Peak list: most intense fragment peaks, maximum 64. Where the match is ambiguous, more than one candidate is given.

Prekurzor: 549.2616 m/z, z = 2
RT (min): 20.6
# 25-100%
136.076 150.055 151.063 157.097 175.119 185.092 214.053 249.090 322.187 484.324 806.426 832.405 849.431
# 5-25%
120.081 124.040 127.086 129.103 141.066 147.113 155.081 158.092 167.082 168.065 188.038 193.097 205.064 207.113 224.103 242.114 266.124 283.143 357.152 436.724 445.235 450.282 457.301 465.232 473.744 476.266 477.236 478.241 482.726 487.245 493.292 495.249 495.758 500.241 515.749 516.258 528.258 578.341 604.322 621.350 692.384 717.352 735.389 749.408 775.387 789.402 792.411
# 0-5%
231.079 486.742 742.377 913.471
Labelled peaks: y1 +R (175.119), y2 +F (322.187), y3 +K[+43.0058] (493.292), y4 +Q (621.350), y5 +N (735.389), y6 +G (792.411), y7 +G (849.431), b2 +TM[+15.9949] (249.090), y1-NH3 (158.092), y3-NH3 (476.266), y4-NH3 (604.322), y6-NH3 (775.387), y7-NH3 (832.405), b2-CH4SO (185.092), b2-H2O (231.079), b3-CH4SO (242.114), int GGNQ (357.152), imm. F (120.081)
Sequence: TM[+15.9949]GGNQK[+43.0058]FR (confidence 90%)
Modified residues: oxidation on M2 and carbamylation on K7; Chemical formula: C44H72N16O15S; Bond coverage: 7 of 8; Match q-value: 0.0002; Protein match: 40S ribosomal protein S8 (PTSG_03287, F2U4R4); Precursor neutral mass: 1096.509 Da; Residues the ladder does not order: T1-M2

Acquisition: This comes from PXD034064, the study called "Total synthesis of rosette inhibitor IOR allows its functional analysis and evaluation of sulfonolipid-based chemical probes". The enzyme used for digestion was trypsin.